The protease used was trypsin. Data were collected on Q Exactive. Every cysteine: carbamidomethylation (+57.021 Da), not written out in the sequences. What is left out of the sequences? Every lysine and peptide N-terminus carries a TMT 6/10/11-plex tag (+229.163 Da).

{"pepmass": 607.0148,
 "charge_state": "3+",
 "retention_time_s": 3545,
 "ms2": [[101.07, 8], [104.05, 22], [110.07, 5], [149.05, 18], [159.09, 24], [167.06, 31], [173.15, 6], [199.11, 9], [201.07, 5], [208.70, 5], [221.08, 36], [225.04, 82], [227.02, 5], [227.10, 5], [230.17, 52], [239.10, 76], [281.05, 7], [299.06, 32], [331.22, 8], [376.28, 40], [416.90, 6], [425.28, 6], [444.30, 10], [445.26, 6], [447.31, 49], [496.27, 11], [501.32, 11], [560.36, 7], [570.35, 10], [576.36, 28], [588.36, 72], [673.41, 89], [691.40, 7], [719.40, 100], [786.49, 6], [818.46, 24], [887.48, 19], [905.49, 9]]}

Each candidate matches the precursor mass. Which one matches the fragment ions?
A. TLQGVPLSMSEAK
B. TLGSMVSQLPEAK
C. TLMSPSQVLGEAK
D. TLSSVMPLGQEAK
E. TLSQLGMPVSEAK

B. The counts of b and y ions that match are 5 for A, 12 for B, 5 for C, 5 for D and 5 for E.

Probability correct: 0.99
Fragment ions: imm(Q) (101.07), imm(M) (104.05), PE-28 internal (199.11), PE internal (227.10), whole tag (230.17), b1 (331.22), y1 (376.28), b2 (444.30), y2 (447.31), b3 (501.32), a4 (560.36), b4-18 (570.35), y3 (576.36), b4 (588.36), y4 (673.41), a5 (691.40), b5 (719.40), y5 (786.49), b6 (818.46), b7-18 (887.48), b7 (905.49)